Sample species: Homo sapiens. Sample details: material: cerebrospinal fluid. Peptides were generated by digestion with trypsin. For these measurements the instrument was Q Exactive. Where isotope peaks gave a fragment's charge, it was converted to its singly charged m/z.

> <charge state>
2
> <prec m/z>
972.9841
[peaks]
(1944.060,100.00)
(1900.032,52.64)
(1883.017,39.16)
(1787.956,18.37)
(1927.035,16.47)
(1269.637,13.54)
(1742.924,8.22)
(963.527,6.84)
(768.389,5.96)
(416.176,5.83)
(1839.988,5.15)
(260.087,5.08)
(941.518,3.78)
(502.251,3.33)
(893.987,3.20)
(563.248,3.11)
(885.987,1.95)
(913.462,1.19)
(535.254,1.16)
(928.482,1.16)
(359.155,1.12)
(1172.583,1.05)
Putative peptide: (cam)-SDVGFLPPFPTLDPEEK, 0.30; else SD(cam)VGFLPPFPTLDPEEK, 0.10
Precursor neutral mass: 1943.954 Da
Assignments (top candidate): 1269.637 is y11, 416.176 is b4, 260.087 is b2, 502.251 is y4, 563.248 is b5, 535.254 is a5, 359.155 is b3, 1172.583 is y10